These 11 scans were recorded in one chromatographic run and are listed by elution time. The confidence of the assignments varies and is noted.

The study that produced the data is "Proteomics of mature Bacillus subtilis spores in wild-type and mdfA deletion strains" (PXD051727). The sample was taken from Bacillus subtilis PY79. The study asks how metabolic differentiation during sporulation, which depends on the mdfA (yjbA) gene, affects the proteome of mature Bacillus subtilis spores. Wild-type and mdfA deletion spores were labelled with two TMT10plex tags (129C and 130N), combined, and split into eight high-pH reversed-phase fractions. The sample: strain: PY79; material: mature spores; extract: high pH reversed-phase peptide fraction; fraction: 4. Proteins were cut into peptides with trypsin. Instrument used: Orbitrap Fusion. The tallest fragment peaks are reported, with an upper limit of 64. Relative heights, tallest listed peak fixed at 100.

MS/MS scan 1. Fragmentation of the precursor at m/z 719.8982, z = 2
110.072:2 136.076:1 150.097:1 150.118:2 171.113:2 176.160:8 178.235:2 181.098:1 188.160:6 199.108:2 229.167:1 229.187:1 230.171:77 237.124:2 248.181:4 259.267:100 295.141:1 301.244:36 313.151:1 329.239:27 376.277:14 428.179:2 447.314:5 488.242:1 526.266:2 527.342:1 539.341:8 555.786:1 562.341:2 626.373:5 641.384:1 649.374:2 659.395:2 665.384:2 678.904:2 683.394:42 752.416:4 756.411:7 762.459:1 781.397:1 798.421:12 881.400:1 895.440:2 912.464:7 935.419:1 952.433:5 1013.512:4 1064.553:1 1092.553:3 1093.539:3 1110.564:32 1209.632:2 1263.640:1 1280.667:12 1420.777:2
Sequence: [TMT6plex]-VPTNN[Deamidated]GSYK[TMT6plex] - very high, 99%
Calculated monoisotopic mass: 1437.7869 Da; Intensity explained: 63%; Observed mass: 1437.782 Da
Peak labels:
136.076  Imm-Y
171.113  internal-PT-CO
181.098  internal-PT-H2O
199.108  internal-PT
230.171  whole tag
295.141  internal-PTN-H2O
301.244  a1
313.151  internal-PTN
329.239  b1
376.277  y1
428.179  internal-PTNN[Deamidated]
527.342  b3
539.341  y2
555.786  y8^2
626.373  y3
641.384  b4
665.384  y4-H2O
683.394  y4
756.411  b5
781.397  y5-NH3
798.421  y5
895.440  y6-NH3
912.464  y6
1013.512  y7
1092.553  y8-H2O
1093.539  y8-NH3
1110.564  y8

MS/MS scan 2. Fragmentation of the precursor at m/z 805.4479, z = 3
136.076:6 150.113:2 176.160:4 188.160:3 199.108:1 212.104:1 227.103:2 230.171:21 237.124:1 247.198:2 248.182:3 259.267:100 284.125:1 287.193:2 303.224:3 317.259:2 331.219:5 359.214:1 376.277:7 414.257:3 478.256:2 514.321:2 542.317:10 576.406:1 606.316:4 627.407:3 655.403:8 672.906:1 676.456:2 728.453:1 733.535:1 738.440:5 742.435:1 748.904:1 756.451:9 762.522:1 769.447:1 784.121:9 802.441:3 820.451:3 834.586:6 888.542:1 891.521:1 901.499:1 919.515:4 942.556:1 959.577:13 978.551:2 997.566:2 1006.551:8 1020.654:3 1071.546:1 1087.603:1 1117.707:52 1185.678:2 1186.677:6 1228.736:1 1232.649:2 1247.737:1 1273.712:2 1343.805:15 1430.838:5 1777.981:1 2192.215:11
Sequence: [TMT6plex]-TM[Oxidation]QLTYSPEPGETK[TMT6plex]K[TMT6plex] with an M+1 precursor - low, 50% or [TMT6plex]-TM[Oxidation]QITYSPEPGETK[TMT6plex]K[TMT6plex] with an M+1 precursor - low, 50%
Observed mass: 2413.322 Da (M+1 peak)
Peak labels (top candidate):
136.076  Imm-Y
230.171  whole tag
284.125  internal-EPG
303.224  a1
331.219  b1
376.277  y1
414.257  b2-CH4SO
478.256  b2
542.317  b3-CH4SO
606.316  b3
655.403  b4-CH4SO
733.535  y2
742.435  internal-PGETK[TMT6plex]
756.451  b5-CH4SO
802.441  b5-H2O
820.451  b5
834.586  y3
919.515  b6-CH4SO
1006.551  b7-CH4SO
1020.654  y5
1117.707  y6
1228.736  y7-H2O
1232.649  b9-CH4SO
1343.805  y8
1430.838  y9

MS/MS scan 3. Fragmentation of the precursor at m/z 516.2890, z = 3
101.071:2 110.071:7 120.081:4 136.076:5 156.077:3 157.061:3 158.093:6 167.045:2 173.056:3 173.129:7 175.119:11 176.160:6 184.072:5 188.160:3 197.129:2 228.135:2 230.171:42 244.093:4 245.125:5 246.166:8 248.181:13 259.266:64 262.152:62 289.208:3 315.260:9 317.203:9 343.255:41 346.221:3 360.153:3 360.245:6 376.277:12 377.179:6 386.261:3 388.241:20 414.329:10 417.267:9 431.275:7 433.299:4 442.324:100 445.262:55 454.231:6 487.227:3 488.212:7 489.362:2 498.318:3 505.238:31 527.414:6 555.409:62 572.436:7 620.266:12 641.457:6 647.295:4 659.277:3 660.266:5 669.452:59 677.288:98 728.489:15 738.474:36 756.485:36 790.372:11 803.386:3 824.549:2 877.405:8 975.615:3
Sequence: [TMT6plex]-LVINSLGDQDSR with an M+1 precursor - very high, 99%
Calculated monoisotopic mass: 1544.8361 Da; Intensity explained: 71%; Observed mass: 1545.845 Da (M+1 peak)
Peak labels:
101.071  Imm-Q
158.093  y1-NH3
173.056  internal-GD
175.119  y1
228.135  internal-IN
230.171  whole tag
244.093  internal-DQ
245.125  y2-NH3
262.152  y2
315.260  a1
343.255  b1
360.153  y3-NH3
377.179  y3
414.329  a2
442.324  b2
487.227  y4-H2O
488.212  y4-NH3
505.238  y4
527.414  a3
555.409  b3
620.266  y5
641.457  a4
659.277  y6-H2O
660.266  y6-NH3
669.452  b4
677.288  y6
728.489  a5
738.474  b5-H2O
756.485  b5
790.372  y7
877.405  y8

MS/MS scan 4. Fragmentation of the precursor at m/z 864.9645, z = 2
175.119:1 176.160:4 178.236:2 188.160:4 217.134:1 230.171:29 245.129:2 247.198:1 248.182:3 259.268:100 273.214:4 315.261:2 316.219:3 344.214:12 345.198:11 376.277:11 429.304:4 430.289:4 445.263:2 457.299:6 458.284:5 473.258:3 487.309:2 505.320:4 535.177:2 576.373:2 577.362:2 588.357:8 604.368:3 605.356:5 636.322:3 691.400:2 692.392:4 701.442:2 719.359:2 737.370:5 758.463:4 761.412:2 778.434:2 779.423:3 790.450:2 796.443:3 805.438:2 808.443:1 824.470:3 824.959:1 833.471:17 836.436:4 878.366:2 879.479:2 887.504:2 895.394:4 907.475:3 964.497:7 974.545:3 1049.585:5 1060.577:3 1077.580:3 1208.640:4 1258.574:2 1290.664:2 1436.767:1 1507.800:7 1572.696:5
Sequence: [TMT6plex]-N[Deamidated]LFSSQGIM[Oxidation]EK[TMT6plex] - low, 50% or [TMT6plex]-NLFSSQ[Deamidated]GIM[Oxidation]EK[TMT6plex] - low, 45%
Observed mass: 1727.914 Da
Peak labels (top candidate):
230.171  whole tag
345.198  b1
376.277  y1
430.289  a2
458.284  b2
487.309  y2-H2O
505.320  y2
577.362  a3
588.357  y3-CH4SO
605.356  b3
701.442  y4-CH4SO
758.463  y5-CH4SO
761.412  b5-H2O
779.423  b5
805.438  y5-NH3
879.479  a6
907.475  b6
964.497  b7
1049.585  a8
1077.580  b8

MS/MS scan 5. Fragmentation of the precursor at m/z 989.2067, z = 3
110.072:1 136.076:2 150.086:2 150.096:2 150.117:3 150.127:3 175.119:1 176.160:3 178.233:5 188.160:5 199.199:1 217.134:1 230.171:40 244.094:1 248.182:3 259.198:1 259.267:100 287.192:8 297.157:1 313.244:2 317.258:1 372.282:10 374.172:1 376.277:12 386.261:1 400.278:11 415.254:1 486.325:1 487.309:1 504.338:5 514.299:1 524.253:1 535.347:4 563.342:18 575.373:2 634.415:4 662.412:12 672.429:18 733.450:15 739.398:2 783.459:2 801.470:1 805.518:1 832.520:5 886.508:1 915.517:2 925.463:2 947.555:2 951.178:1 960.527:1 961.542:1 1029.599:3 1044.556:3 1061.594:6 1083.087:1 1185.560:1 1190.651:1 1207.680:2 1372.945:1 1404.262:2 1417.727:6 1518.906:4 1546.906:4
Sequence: [TMT6plex]-GIYVAVNDQK[TMT6plex]PFEENEPAQK[TMT6plex] with an M+2 precursor - high, 95%
Calculated monoisotopic mass: 2962.6009 Da; Intensity explained: 55%; Observed mass: 2964.598 Da (M+2 peak)
Peak labels:
136.076  Imm-Y
230.171  whole tag
244.094  internal-DQ
259.198  a1
287.192  b1
297.157  internal-PAQ
372.282  a2
374.172  internal-PFE
376.277  y1
400.278  b2
486.325  y2-H2O
487.309  y2-NH3
504.338  y2
535.347  a3
563.342  b3
575.373  y3
634.415  a4
662.412  b4
672.429  y4
733.450  b5
783.459  y5-H2O
801.470  y5
832.520  b6
915.517  y6
1044.556  y7
1061.594  b8
1417.727  y10
1518.906  a10
1546.906  b10

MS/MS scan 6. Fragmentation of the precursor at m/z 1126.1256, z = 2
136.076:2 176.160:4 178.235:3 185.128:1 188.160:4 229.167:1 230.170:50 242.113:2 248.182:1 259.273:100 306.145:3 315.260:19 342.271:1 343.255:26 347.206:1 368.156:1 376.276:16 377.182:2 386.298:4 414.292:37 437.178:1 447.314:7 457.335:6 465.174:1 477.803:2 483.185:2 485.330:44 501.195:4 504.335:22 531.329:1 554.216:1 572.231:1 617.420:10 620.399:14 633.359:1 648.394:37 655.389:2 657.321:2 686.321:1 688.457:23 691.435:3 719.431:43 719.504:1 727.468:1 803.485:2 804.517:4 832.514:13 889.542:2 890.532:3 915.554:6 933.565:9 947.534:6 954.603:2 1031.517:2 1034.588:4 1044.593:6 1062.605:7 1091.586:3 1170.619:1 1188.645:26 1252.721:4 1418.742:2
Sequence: [TMT6plex]-IAAYALTEPGSGSDALGAK[TMT6plex] with an M+1 precursor - very high, 99%
Calculated monoisotopic mass: 2249.2309 Da; Intensity explained: 75%; Observed mass: 2250.237 Da (M+1 peak)
Peak labels:
136.076  Imm-Y
185.128  internal-AL
230.170  whole tag
242.113  internal-PGS
306.145  internal-AAY
315.260  a1
343.255  b1
376.276  y1
377.182  internal-AAYA
386.298  a2
414.292  b2
447.314  y2
457.335  a3
485.330  b3
501.195  internal-PGSGSD
504.335  y3
617.420  y4
620.399  a4
648.394  b4
688.457  y5
691.435  a5
719.431  b5
803.485  y6
804.517  a6
832.514  b6
915.554  b7-H2O
933.565  b7
947.534  y8
1044.593  b8-H2O
1062.605  b8
1091.586  y10
1188.645  y11
1418.742  y13

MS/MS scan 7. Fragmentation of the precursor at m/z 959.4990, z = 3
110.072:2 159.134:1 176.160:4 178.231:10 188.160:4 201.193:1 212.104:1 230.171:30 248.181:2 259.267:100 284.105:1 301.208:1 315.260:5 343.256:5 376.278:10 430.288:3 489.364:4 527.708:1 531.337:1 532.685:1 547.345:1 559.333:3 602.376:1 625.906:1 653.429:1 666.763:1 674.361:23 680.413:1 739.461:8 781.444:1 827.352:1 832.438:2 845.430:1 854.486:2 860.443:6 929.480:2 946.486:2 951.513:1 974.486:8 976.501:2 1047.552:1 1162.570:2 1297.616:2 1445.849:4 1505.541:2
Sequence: [TMT6plex]-LSEDWNPNEDSFK[TMT6plex]DSYIK[TMT6plex] with an M+2 precursor - high, 85% or [TMT6plex]-LSEDWNPN[Deamidated]EDSFK[TMT6plex]DSYIK[TMT6plex] with an M+1 precursor - very low, 15%
Calculated monoisotopic mass: 2873.4692 Da; Intensity explained: 42%; Observed mass: 2875.475 Da (M+2 peak)
Peak labels (top candidate):
230.171  whole tag
315.260  a1
343.256  b1
376.278  y1
430.288  b2
489.364  y2
531.337  a3
559.333  b3
674.361  b4
739.461  y4
854.486  y5
860.443  b5
946.486  a6
974.486  b6
1445.849  y8

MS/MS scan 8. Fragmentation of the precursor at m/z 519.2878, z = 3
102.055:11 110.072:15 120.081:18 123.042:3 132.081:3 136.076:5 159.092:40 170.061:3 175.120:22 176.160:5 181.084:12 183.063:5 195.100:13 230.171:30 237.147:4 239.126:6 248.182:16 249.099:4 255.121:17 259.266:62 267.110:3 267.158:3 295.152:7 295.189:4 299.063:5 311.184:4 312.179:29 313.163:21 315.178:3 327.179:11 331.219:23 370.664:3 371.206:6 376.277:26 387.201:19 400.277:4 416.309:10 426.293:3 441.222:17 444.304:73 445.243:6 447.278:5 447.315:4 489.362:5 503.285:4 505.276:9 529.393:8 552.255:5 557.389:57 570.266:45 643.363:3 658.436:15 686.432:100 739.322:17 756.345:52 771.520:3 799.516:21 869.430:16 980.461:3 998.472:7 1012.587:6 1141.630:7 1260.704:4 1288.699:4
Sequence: [TMT6plex]-TLIELWEEHR with an M+1 precursor - very high, 99%
Calculated monoisotopic mass: 1553.8405 Da; Intensity explained: 65%; Observed mass: 1554.842 Da (M+1 peak)
Peak labels:
102.055  Imm-E
110.072  Imm-H
159.092  Imm-W
175.120  y1
230.171  whole tag
249.099  internal-EH-H2O
267.110  internal-EH
295.152  y2-NH3
312.179  y2
331.219  b1
416.309  a2
426.293  b2-H2O
441.222  y3
444.304  b2
529.393  a3
552.255  y4-H2O
557.389  b3
570.266  y4
658.436  a4
686.432  b4
739.322  y5-NH3
756.345  y5
771.520  a5
799.516  b5
869.430  y6
980.461  y7-H2O
998.472  y7

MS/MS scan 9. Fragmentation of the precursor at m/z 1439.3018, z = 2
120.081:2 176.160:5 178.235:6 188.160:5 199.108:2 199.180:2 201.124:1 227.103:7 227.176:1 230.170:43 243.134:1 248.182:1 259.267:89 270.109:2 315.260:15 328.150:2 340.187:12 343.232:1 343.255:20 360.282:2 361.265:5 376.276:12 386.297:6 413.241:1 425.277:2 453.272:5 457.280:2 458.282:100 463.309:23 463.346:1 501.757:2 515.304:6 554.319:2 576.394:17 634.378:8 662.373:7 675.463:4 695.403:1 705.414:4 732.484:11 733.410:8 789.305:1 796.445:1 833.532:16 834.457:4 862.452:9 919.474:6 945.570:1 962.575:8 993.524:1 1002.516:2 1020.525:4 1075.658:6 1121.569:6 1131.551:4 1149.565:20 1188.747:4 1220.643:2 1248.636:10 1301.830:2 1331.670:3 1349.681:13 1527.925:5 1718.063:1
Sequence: [TMT6plex]-LN[Deamidated]GFAEGTEVTPELLLETGVISK[TMT6plex] with an M+1 precursor - high, 90%
Calculated monoisotopic mass: 2875.5836 Da; Intensity explained: 76%; Observed mass: 2876.589 Da (M+1 peak)
Peak labels:
120.081  Imm-F
199.108  internal-TP
199.180  internal-LL-CO
201.124  internal-VT
227.103  internal-PE
227.176  internal-LL
230.170  whole tag
243.134  internal-EL
315.260  a1
328.150  internal-TPE
340.187  internal-PEL
343.255  b1
376.276  y1
453.272  internal-PELL
458.282  b2
463.309  y2
515.304  b3
576.394  y3
634.378  a4
662.373  b4
675.463  y4
695.403  internal-PELLLE
705.414  a5
732.484  y5
733.410  b5
833.532  y6
834.457  a6
862.452  b6
919.474  b7
962.575  y7
1002.516  b8-H2O
1020.525  b8
1075.658  y8
1121.569  a9
1131.551  b9-H2O
1149.565  b9
1188.747  y9
1220.643  a10
1248.636  b10
1301.830  y10
1331.670  b11-H2O
1349.681  b11
1527.925  y12

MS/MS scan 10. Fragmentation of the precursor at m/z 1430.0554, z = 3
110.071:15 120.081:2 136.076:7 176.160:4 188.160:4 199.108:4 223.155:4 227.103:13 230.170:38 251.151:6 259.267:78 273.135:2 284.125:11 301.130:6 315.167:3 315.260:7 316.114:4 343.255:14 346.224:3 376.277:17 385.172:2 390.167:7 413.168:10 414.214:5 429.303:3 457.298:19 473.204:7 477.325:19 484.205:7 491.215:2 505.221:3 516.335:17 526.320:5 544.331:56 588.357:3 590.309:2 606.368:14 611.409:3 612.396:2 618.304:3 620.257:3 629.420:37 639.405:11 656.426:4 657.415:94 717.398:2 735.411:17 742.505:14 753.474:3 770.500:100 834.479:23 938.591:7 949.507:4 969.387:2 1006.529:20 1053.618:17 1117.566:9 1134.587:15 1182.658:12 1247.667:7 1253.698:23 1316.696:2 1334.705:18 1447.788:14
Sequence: [TMT6plex]-LNSLLPADEAPEYTEGYEGFYHLLSIQGDVEETK[TMT6plex] with an M+2 precursor - very high, 99%
Calculated monoisotopic mass: 4285.1360 Da; Intensity explained: 87%; Observed mass: 4287.144 Da (M+2 peak)
Peak labels:
110.071  Imm-H
120.081  Imm-F
136.076  Imm-Y
199.108  internal-PE-CO
223.155  internal-HL-CO
227.103  internal-PE
230.170  whole tag
251.151  internal-HL
273.135  internal-YH-CO
284.125  internal-PAD
301.130  internal-YH
315.167  internal-NSL
315.260  a1
316.114  internal-ADE
343.255  b1
376.277  y1
390.167  internal-PEY
413.168  internal-PADE
414.214  internal-YHL
429.303  a2
457.298  b2
477.325  y2
484.205  internal-PADEA
491.215  internal-PEYT
505.221  internal-GFYH
516.335  a3
526.320  b3-H2O
544.331  b3
588.357  y3-H2O
606.368  y3
620.257  internal-PEYTE
629.420  a4
639.405  b4-H2O
657.415  b4
717.398  y4-H2O
735.411  y4
742.505  a5
753.474  b5-NH3
770.500  b5
834.479  y5
938.591  b7
949.507  y6
1006.529  y7
1053.618  b8
1117.566  y8-NH3
1134.587  y8
1182.658  b9
1247.667  y9
1253.698  b10
1316.696  y10-H2O
1334.705  y10
1447.788  y11

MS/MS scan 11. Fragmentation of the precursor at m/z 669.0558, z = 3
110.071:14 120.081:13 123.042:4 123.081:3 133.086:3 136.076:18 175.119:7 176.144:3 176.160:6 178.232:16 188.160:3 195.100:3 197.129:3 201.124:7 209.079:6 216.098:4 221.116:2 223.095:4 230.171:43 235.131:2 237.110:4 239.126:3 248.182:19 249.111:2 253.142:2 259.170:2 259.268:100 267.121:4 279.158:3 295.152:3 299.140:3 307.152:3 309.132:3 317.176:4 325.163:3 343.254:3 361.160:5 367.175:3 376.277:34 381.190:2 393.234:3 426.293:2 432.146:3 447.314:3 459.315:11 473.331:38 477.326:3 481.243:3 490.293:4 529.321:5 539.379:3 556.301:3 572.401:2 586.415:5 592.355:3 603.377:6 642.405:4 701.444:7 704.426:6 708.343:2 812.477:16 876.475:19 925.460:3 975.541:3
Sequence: [TMT6plex]-M[Oxidation]IITGDVSQIDLPK[TMT6plex] with an M+1 precursor - very high, 98%
Calculated monoisotopic mass: 2003.1379 Da; Intensity explained: 36%; Observed mass: 2004.146 Da (M+1 peak)
Peak labels:
230.171  whole tag
376.277  y1
426.293  b2-CH4SO
473.331  y2
490.293  b2
539.379  b3-CH4SO
586.415  y3
603.377  b3
701.444  y4
704.426  b4
812.477  b6-CH4SO
876.475  b6
975.541  b7